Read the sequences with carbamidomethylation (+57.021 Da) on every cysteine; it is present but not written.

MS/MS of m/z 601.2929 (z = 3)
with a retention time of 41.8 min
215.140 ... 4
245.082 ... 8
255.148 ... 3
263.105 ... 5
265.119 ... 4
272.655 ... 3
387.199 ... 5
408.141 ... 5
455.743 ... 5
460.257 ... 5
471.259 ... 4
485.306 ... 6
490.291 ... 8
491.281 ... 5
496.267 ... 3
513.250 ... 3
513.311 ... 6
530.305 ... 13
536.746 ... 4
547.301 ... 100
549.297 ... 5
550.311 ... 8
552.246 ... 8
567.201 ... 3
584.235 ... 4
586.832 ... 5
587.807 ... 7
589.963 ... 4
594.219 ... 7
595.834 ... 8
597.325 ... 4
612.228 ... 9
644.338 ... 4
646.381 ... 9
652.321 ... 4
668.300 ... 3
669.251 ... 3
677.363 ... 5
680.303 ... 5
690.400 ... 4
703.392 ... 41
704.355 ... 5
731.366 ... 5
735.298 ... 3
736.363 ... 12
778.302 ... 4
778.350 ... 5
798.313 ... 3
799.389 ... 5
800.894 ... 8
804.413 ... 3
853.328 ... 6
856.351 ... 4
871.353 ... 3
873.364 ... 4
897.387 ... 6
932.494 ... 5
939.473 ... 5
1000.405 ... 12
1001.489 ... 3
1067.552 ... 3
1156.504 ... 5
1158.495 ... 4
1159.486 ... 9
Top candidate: GFDEYMKEVGVGMALR
How sure: 0.99
Next best: n/a
Chemical formula: C79H124N20O24S2
Calculated monoisotopic mass: 1800.8539 Da
Error: +1.7 ppm
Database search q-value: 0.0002
Order taken from the database: G1-F2, D3-E4, G12-R16
Explained peaks:
215.140 ... 4 unassigned
245.082 ... 8 unassigned
255.148 ... 3 unassigned
263.105 ... 5 unassigned
265.119 ... 4 unassigned
272.655 ... 3 unassigned
387.199 ... 5 unassigned
408.141 ... 5 int. DEY
455.743 ... 5 unassigned
460.257 ... 5 unassigned
471.259 ... 4 unassigned
485.306 ... 6 unassigned
490.291 ... 8 unassigned
491.281 ... 5 unassigned
496.267 ... 3 unassigned
513.250 ... 3 unassigned
513.311 ... 6 unassigned
530.305 ... 13 y10^2+
536.746 ... 4 unassigned
547.301 ... 100 y5
549.297 ... 5 unassigned
550.311 ... 8 unassigned
552.246 ... 8 int. EYMK
567.201 ... 3 unassigned
584.235 ... 4 a5
586.832 ... 5 unassigned
587.807 ... 7 unassigned
589.963 ... 4 unassigned
594.219 ... 7 b5-H2O
595.834 ... 8 y11^2+
597.325 ... 4 unassigned
612.228 ... 9 b5
644.338 ... 4 unassigned
646.381 ... 9 y6
652.321 ... 4 unassigned
668.300 ... 3 unassigned
669.251 ... 3 unassigned
677.363 ... 5 y12^2+
680.303 ... 5 unassigned
690.400 ... 4 unassigned
703.392 ... 41 y7
704.355 ... 5 unassigned
731.366 ... 5 unassigned
735.298 ... 3 unassigned
736.363 ... 12 unassigned
778.302 ... 4 unassigned
778.350 ... 5 unassigned
798.313 ... 3 unassigned
799.389 ... 5 y14^2+
800.894 ... 8 unassigned
804.413 ... 3 unassigned
853.328 ... 6 unassigned
856.351 ... 4 unassigned
871.353 ... 3 b7
873.364 ... 4 unassigned
897.387 ... 6 unassigned
932.494 ... 5 unassigned
939.473 ... 5 unassigned
1000.405 ... 12 b8
1001.489 ... 3 unassigned
1067.552 ... 3 unassigned
1156.504 ... 5 b10
1158.495 ... 4 unassigned
1159.486 ... 9 unassigned

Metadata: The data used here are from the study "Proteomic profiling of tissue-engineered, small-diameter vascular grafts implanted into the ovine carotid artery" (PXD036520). Source organism: Ovis aries. The protease used was trypsin. The instrument used was timsTOF Pro.